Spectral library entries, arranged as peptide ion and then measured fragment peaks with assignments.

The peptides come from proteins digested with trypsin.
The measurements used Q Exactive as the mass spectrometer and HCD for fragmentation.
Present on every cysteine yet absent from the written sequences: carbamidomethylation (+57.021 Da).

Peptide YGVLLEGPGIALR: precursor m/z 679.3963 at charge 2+
(102.055,56) [imm(E)]
(104.053,67)
(110.072,138)
(120.081,999)
(129.103,167)
(130.087,88)
(133.061,215)
(136.076,302) [imm(Y)]
(143.118,86)
(147.113,138)
(159.092,70)
(171.113,61)
(173.129,225)
(175.119,138) [y1]
(185.165,65)
(187.072,176)
(199.181,75)
(201.123,166)
(207.113,63)
(213.160,58)
(215.139,81)
(221.092,224) [b2]
(226.119,77)
(227.176,56)
(228.134,185)
(229.117,96)
(233.149,184)
(258.145,183)
(267.110,57)
(270.182,73) [int. GVL]
(275.172,89)
(288.136,57)
(288.203,108) [y2]
(301.514,55)
(320.161,269) [b3]
(334.140,95)
(339.202,54) [int. PGIA]
(343.235,62)
(361.121,86)
(371.230,68)
(405.250,65) [a4]
(433.244,84) [b4]
(579.295,56)
(626.400,161) [y6]
(646.851,108)
(647.362,72)
(683.421,497) [y7]
(736.326,55)
(772.361,57)
(774.438,137)
(775.443,202)
(809.389,77)
(812.464,504) [y8]
(843.406,151)
(873.386,100)
(875.497,168)
(876.487,284)
(922.468,57)
(925.548,427) [y9]
(1011.522,165)
(1023.555,152)
(1038.633,226) [y10]
(1057.492,55)
(1124.601,84)
Confidence: very likely
Close rivals: YGVLLEGPGLALR: long shot

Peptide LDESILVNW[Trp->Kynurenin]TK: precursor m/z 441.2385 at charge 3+
(101.061,42)
(102.056,57) [imm(E)]
(110.072,166)
(120.081,550)
(129.103,205) [y1-H2O]
(130.087,120) [y1-NH3]
(136.076,138)
(146.061,42)
(147.113,178) [y1]
(169.097,40)
(173.129,58)
(174.056,140)
(175.120,78)
(183.113,111)
(183.150,44)
(185.165,188) [int. LV-CO]
(197.165,393)
(199.072,45) [int. ES-H2O]
(199.182,51)
(201.124,212) [a2]
(211.182,133)
(213.160,57) [int. LV]
(213.604,42)
(214.119,76) [int. VN]
(215.787,42)
(217.083,167) [int. ES]
(222.610,144)
(225.160,48)
(229.120,456) [b2]
(230.152,52) [y2-H2O]
(239.175,223)
(245.078,212) [int. DE]
(248.161,361) [y2]
(292.130,41) [int. W[Trp->Kynurenin]T]
(296.198,67) [int. SIL-H2O]
(301.502,55)
(305.126,201) [int. NW[Trp->Kynurenin]]
(312.158,139)
(314.100,332) [int. DES-H2O]
(314.209,48) [int. SIL]
(332.111,249) [int. DES]
(358.162,199) [b3]
(399.189,43)
(404.198,62)
(406.173,68) [int. NW[Trp->Kynurenin]T]
(409.176,45)
(411.225,148)
(421.208,168) [y3-NH3]
(427.183,687) [b4-H2O]
(438.236,191) [y3]
(445.192,382) [b4]
(505.244,60) [int. VNW[Trp->Kynurenin]T]
(512.277,112)
(530.284,154) [a5]
(534.268,62) [y4-H2O]
(535.254,184) [y4-NH3]
(540.265,234) [b5-H2O]
(545.308,70)
(552.280,897) [y4]
(558.278,196) [b5]
(634.331,63)
(651.347,999) [y5]
(658.387,635)
(764.434,267) [y6]
Confidence: very likely